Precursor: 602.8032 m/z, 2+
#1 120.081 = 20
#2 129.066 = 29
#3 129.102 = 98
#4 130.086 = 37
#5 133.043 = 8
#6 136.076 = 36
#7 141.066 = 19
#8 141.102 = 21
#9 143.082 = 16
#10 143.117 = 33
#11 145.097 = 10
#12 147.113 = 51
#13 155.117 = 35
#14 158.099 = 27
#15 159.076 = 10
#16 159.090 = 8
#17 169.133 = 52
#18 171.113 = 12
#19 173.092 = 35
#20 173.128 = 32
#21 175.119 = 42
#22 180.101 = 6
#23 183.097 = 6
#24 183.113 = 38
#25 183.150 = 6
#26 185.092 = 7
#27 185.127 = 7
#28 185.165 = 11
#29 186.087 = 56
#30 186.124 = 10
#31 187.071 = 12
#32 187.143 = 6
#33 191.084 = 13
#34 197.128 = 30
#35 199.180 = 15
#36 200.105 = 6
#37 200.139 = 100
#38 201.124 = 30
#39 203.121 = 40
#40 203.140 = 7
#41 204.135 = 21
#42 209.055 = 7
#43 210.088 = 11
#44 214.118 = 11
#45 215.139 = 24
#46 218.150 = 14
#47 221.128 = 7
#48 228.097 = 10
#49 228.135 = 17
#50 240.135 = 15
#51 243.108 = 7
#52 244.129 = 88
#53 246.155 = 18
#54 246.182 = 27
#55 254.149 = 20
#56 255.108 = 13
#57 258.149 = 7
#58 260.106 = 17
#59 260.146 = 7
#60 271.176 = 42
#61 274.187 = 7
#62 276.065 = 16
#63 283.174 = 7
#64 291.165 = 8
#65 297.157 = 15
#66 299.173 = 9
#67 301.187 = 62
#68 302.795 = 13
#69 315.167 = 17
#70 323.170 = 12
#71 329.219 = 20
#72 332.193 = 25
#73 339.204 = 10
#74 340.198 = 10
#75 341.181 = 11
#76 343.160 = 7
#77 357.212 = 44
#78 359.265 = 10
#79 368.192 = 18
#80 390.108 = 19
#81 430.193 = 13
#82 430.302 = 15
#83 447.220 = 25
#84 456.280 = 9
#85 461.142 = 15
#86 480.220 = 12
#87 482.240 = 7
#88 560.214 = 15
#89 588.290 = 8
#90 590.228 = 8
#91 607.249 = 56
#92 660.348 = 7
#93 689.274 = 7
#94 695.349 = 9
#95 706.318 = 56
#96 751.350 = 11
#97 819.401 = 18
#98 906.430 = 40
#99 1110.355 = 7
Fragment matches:
  129.066 b2
  129.102 y1-H2O
  130.086 y1-NH3
  133.043 immonium C(cam)
  147.113 y1
  186.087 b3
  200.139 y2-H2O
  201.124 y2-NH3
  218.150 y2
  228.135 int. GGL
  271.176 a4
  299.173 b4
  315.167 y3-NH3
  332.193 y3
  368.192 b5-H2O
  390.108 int. C(cam)DN
  430.193 y4-NH3
  447.220 y4
  461.142 int. C(cam)DNA
  590.228 y5-NH3
  607.249 y5
  706.318 y6
  819.401 y7
  906.430 y8
Interpretation: AGGLSIVC(cam)DNAK [0.99]
PTMs: carbamidomethylation on C8
Formula: C49H85N15O18S
Error: +0.1 ppm
Share of listed intensity explained: 38%
Backbone bonds with an ion: 10 of 11
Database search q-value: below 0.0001
Source protein: Aminotransferase (tyrB, B4EYI8)
Protein's organism: Proteus mirabilis
Precursor neutral mass: 1203.592 Da

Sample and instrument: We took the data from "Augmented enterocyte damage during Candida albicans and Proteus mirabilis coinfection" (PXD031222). Species in the dataset: Candida albicans and Proteus mirabilis HI4320. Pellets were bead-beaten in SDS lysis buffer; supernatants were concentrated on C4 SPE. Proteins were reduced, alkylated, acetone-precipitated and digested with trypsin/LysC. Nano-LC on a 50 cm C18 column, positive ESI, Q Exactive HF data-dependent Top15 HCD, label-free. Sample details: strain: HI4320; medium: KBM cell culture medium; treatment: none (unconditioned medium); time: 5 h. Protease used: trypsin. Instrument for these spectra: Q Exactive HF.